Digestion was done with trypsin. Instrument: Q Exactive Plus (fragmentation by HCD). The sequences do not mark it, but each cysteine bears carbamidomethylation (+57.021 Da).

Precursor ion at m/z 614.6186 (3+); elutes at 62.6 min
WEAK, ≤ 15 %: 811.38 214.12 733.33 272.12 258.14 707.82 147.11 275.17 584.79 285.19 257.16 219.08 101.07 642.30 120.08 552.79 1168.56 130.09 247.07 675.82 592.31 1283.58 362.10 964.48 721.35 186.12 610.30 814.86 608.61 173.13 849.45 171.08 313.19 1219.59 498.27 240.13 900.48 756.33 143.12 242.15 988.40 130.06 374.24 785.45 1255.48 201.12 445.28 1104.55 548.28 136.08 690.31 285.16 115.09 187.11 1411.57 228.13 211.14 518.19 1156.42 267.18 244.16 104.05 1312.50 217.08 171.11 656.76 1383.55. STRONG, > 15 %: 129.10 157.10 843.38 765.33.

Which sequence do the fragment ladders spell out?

For the precursor at m/z 614.6186 in charge state 3+, the neutral mass is 1840.834 Da.

y series, C-terminal end first, starting from the mass of water plus a proton (19.018):
y1 147.11: +128.09 = K
y2 275.17: +128.06 = Q
y3 374.24: +99.07 = V
y4 445.28: +71.04 = A
y5 592.31: +147.03 = M(+15.99)
y6 721.35: +129.04 = E
y7 849.45: +128.10 = K
y8 964.48: +115.03 = D
y10 1168.56: +204.08 = maybe F + G; order not shown
y11 1283.58: +115.02 = D
From the last y ion up to MH+: 558.26 = a gap, not read here

Reading from the N-terminal end, the b series starts at a proton (1.007):
b 157.10: +156.09 = maybe R, or G + V; order not shown
b 214.12: +57.02 = G
b 313.19: +99.07 = V

Joining the ladders at b 313.19 and y 1283.58: 246.08 = maybe D + M; order not shown

Reading, N- to C-terminus: {156.09}GV{246.08}D{204.08}DKEM[Oxidation]AVQK (unresolved stretches are given as masses).

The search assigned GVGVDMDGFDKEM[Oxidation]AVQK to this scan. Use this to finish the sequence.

GV accounts for the 156.09 gap (calc. 156.090).
DM accounts for the 246.08 gap (calc. 246.067).
GF accounts for the 204.08 gap (calc. 204.090).
The peptide's calculated mass is 1840.834 Da.

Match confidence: firm
Annotated peaks: imm. Q at 101.07 | imm. M at 104.05 | imm. F at 120.08 | a2 at 129.10 | y1-NH3 at 130.09 | internal AV-CO at 143.12 | y1 at 147.11 | b2 at 157.10 | internal AV at 171.11 | a3 at 186.12 | b3 at 214.12 | internal M[Oxidation]A at 219.08 | internal VQ at 228.13 | internal DM at 247.07 | y2-H2O at 257.16 | y2-NH3 at 258.14 | internal GVD at 272.12 | y2 at 275.17 | a4 at 285.19 | b4 at 313.19 | internal DMD at 362.10 | y3 at 374.24 | y4 at 445.28 | y10-CH4SO++ at 552.79 | y10++ at 584.79 | y5 at 592.31 | precursor-H2O+++ at 608.61 | y11-CH4SO++ at 610.30 | y11++ at 642.30 | y12-CH4SO++ at 675.82 | y12++ at 707.82 | y6 at 721.35 | y13-CH4SO++ at 733.33 | y13-H2O++ at 756.33 | y13++ at 765.33 | y7-CH4SO at 785.45 | y15-CH4SO++ at 811.38 | y14++ at 814.86 | y15++ at 843.38 | y7 at 849.45 | y8-CH4SO at 900.48 | y8 at 964.48 | y10 at 1168.56 | y11-CH4SO at 1219.59 | y11 at 1283.58